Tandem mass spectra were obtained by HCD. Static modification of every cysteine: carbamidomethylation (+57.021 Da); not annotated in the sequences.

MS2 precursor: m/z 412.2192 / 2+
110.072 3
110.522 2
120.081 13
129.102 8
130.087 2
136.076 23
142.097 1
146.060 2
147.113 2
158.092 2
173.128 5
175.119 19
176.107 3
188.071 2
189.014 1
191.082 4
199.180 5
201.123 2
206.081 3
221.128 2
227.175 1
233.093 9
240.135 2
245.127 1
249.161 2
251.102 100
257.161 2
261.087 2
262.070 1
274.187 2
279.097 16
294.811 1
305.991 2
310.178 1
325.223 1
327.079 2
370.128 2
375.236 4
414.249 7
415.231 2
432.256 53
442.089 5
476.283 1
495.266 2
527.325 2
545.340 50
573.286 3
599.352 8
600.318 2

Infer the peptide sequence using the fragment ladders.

For precursor m/z 412.2192 and charge 2+: neutral mass 822.424 Da.

The y ions, taken from the C-terminus, build up from water plus a proton (19.018):
y1 175.119: +156.101 = R
y2 274.187: +99.068 = V
y3 375.236: +101.049 = T
y4 432.256: +57.020 = G
y5 545.340: +113.084 = L/I
Intact peptide (MH+) less the final y ion: 278.09 = a gap (could be D + Y, or F + M, or M + M(+15.99), in either order)

What the steps support is [278.09 Da]LGTVR; they leave the rest open. Leu and Ile weigh the same, so both are written L.

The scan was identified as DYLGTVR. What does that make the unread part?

DY weighs 278.090, for the gap of 278.09.
The whole peptide comes to 822.424 Da, against 822.424 measured.

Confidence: high
Ion assignments:
* 251.102 = a2
* 432.256 = y4
* 545.340 = y5
* 136.076 = Imm-Y
* 175.119 = y1
* 279.097 = b2
* 414.249 = y4-H2O
* 173.128 = int. TV-CO
* 375.236 = y3
* 527.325 = y5-H2O
* 261.087 = b2-H2O
* 415.231 = y4-NH3
* 257.161 = y2-NH3
* 274.187 = y2
* 201.123 = int. TV
* 158.092 = y1-NH3